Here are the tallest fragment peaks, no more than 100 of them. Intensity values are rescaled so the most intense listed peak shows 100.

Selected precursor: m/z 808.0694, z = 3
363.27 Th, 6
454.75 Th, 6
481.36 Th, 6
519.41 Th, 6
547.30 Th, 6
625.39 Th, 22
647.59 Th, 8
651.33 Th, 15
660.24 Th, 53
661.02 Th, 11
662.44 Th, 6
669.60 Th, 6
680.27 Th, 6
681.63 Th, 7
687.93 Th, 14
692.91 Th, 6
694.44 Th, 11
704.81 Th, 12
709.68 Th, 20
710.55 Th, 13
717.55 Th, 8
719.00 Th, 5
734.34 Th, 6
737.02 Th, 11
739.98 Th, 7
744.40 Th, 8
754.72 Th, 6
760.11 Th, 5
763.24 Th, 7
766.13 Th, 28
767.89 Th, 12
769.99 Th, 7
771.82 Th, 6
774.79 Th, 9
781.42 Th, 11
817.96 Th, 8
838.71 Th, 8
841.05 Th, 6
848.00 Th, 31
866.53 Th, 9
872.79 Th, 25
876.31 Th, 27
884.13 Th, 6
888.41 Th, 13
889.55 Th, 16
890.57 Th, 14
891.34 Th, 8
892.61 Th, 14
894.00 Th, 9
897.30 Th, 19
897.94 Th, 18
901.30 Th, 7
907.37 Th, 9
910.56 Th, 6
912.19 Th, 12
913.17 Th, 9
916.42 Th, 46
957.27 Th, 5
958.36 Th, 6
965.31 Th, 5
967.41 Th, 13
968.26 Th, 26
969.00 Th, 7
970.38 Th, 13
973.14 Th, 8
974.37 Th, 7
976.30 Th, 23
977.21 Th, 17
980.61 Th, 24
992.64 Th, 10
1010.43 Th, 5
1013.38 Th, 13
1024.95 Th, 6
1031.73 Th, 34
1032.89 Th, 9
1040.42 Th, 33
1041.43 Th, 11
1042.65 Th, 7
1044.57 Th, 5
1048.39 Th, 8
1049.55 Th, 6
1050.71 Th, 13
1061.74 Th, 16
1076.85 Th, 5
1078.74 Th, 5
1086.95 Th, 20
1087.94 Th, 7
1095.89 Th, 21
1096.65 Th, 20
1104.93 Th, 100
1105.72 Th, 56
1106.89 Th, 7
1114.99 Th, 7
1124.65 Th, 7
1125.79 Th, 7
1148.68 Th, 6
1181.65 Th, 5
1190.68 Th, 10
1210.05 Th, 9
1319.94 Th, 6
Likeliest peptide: TLEQQEYLVKEGDTYYVSTR - strong, 90%
PTMs: none
Chemical formula: C107H164N26O38
Calculated mass: 2421.1700 Da
Mass error: +6.8 ppm
Intensity explained: 29%
Cleavages seen: 13 of 19
Observed mass: 2421.186 Da
Residues the ladder does not order: E6-Y7, G12-D13, T14-Y15, Y16-V17, S18-R20
Fragment ions: y18++ (1104.93), y11++ (660.24), y17++ (1040.42), y13++ (766.13), y16++ (976.30), y5+ (625.39), y12++ (709.68), y7+ (889.55), y9+ (1061.74), b7+ (892.61), y15++ (912.19), y18+++ (737.02), y10+ (1190.68), y19+++ (774.79), b11++ (681.63), y3+ (363.27)

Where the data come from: Species: Haloferax volcanii. Proteolysis was carried out with trypsin. Data were collected with CID fragmentation on LTQ Orbitrap Velos. The fragment scans are low resolution (about ±0.5 m/z).